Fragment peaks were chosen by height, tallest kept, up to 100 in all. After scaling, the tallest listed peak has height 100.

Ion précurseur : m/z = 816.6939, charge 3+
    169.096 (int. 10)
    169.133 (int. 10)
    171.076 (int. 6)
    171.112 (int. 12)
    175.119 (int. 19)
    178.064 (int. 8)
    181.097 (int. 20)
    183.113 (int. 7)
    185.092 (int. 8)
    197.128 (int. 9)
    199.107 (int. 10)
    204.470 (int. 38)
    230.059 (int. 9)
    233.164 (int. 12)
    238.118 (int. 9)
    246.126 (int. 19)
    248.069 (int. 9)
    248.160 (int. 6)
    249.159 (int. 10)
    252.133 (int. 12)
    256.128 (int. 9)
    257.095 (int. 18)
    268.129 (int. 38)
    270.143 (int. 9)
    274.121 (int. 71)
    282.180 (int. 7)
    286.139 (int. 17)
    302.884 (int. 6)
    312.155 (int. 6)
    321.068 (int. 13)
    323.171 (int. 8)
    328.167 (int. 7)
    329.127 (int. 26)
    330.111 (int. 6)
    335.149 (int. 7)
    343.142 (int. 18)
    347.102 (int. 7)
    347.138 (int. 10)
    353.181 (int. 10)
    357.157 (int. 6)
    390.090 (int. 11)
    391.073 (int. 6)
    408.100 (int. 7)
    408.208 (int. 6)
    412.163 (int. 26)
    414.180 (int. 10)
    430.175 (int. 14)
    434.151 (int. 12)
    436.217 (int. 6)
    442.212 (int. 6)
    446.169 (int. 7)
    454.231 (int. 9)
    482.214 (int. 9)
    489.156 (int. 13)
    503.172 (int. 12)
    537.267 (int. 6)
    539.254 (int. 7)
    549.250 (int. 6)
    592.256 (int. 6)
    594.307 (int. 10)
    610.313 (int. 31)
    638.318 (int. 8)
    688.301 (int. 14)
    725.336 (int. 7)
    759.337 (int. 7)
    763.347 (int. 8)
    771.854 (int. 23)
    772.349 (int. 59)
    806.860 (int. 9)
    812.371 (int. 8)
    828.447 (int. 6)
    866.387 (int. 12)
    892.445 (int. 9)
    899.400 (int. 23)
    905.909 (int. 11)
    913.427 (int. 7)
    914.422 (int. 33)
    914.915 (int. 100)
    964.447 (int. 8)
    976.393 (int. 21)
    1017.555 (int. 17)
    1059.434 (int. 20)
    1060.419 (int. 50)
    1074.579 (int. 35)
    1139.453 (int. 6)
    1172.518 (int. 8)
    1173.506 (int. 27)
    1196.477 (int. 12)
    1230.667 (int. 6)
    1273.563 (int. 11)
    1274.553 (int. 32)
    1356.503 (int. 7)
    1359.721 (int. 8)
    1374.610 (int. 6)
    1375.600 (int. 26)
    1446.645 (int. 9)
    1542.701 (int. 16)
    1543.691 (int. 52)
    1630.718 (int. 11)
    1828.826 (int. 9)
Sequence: unknown
Measured neutral mass: 2447.060 Da

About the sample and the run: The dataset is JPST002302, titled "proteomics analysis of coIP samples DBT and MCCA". Organism: Mus musculus. Recorded for this sample: treatment: anti-MCCA antibody pull-down. Enzymatic digestion was performed using trypsin. Mass spectrometer: Q Exactive. Fragmentation method: HCD.